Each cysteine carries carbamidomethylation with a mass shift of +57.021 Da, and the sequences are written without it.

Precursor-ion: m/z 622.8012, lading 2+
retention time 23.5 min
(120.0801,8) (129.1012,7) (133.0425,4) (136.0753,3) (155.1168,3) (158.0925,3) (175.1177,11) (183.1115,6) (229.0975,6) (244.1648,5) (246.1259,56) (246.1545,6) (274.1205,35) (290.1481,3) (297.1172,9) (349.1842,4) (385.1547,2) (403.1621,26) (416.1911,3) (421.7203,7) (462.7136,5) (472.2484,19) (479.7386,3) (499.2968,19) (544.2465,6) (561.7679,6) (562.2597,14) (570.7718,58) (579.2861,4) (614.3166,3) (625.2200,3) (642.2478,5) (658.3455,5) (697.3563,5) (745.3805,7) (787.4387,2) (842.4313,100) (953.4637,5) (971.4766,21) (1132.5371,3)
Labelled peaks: a1 133.0425 | y1-NH3 158.0925 | y1 175.1177 | a2 246.1259 | y2 246.1545 | b2 274.1205 | b3-H2O 385.1547 | b3 403.1621 | y8 2+ 421.7203 | y4 472.2484 | y6 658.3455 | y7 745.3805 | y8 842.4313 | y9-H2O 953.4637 | y9 971.4766
First choice: CLEPSSVPEAR
Estimated confidence: almost certain, 99%
Monoisotopic mass: 1243.5867 Da
Share of listed intensity explained: 62%
Protein: Dynactin subunit 4 (dnc-4, Q18194)
Position in protein: 52-62
Order taken from the database: C1-L2, S6-V7, P8-E9

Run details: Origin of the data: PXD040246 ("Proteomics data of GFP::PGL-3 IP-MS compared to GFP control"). The specimen is from Caenorhabditis elegans. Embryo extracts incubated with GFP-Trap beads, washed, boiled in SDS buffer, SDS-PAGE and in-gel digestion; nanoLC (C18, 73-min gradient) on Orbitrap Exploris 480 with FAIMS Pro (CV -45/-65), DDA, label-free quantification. For digestion, trypsin was used. Recorded with HCD fragmentation (instrument: Orbitrap Exploris 480).